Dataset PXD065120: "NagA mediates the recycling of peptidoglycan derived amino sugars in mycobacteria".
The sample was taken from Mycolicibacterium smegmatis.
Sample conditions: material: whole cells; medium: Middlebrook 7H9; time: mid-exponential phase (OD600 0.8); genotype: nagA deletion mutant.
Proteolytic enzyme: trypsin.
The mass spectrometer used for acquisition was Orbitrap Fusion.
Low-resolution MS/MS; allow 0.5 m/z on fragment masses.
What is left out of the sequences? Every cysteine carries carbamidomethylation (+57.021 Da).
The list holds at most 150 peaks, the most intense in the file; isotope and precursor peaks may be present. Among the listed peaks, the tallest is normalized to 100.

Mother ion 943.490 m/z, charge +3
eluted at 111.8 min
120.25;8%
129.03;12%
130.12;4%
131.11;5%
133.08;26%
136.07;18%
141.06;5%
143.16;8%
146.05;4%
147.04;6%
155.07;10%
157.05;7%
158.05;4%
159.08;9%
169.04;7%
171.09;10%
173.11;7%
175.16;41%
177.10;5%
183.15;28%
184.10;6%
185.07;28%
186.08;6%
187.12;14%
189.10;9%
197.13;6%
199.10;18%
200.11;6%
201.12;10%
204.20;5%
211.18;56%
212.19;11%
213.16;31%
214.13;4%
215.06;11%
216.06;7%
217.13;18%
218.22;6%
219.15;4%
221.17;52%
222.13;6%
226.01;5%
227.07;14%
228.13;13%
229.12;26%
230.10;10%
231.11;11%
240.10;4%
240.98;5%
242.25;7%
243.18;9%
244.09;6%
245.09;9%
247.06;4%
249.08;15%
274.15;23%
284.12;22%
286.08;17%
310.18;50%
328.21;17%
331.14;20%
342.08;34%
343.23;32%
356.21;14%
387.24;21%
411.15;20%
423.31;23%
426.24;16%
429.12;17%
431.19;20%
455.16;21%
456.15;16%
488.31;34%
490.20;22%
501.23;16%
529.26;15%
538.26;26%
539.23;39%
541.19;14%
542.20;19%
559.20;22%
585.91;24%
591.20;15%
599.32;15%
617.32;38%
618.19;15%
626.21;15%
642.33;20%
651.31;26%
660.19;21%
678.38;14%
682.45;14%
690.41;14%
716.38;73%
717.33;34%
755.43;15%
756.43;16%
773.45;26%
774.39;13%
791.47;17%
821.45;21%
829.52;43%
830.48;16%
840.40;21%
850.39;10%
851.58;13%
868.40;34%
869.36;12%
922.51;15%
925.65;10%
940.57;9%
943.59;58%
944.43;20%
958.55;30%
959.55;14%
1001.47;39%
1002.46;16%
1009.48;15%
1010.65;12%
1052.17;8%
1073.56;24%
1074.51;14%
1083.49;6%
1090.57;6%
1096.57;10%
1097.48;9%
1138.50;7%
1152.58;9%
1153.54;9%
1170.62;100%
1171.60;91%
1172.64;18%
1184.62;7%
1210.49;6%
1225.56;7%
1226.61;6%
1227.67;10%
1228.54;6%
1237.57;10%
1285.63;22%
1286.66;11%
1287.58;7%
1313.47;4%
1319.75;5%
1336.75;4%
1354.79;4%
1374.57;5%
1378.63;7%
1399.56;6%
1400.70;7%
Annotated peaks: 175.16: y1 +R, 274.15: y2 +V, 387.24: y3 +L, 488.31: y4 +T, 617.32: y5 +E, 716.38: y6 +V, 829.52: y7 +I, 958.55: y8 +E, 1073.56: y9 +D, 1170.62: y10 +P, 1285.63: y11 +D, 1399.56: y12 +N, 249.08: b2 +TF, 591.20: b6, 678.38: b7 +S, 791.47: b8 +I, 1001.47: b10 +PL, 157.05: y1-H2O, 599.32: y5-H2O, 940.57: y8-H2O, 1152.58: y10-H2O, 231.11: b2-H2O, 221.17: a2, 618.19: y5 isotope, 717.33: y6 isotope, 830.48: y7 isotope, 959.55: y8 isotope, 1002.46: b10 isotope, 1074.51: y9 isotope, 1171.60: y10 isotope, 1286.66: y11 isotope
Possible sequences:
1. TFGGLDSIPLVLDTNDPDEIVETLVR (firm, 99%)
Elemental formula: C125H202N30O44
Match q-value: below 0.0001
Precursor neutral mass: 2827.448 Da